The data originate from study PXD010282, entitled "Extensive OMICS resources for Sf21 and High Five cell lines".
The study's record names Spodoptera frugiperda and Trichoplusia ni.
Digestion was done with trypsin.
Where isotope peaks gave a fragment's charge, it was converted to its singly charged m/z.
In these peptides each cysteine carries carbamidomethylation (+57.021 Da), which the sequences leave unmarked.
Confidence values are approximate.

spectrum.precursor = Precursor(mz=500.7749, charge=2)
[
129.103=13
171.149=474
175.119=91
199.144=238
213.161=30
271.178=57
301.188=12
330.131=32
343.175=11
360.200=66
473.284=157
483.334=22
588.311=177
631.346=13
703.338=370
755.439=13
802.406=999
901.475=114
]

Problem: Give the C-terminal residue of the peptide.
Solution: It is arginine (R).

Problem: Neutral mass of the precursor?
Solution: Mass (neutral) 999.535 Da, computed as (m/z − 1.00728) × 2.

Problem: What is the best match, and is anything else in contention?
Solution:
  VVVN(+0.98)DLGGAR | very strong, 99%

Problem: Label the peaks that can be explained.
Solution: 802.41 y8, 171.15 a2, 703.34 y7, 199.14 b2, 588.31 y6, 473.28 y5, 901.48 y9, 175.12 y1, 360.20 y4, 330.13 internal-VN(+0.98)D, 343.18 y4-NH3

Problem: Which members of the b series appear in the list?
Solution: b2.

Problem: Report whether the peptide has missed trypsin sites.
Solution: No.

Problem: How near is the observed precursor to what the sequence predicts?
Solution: The deviation from the calculated m/z of 500.7747 is +0.3 ppm.

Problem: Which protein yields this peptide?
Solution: Peroxisomal multifunctional enzyme type 2 (LOC118265656, A0A9R0CZG3, Spodoptera frugiperda), residues 35 to 44 (other genes whose proteins hold it: 2).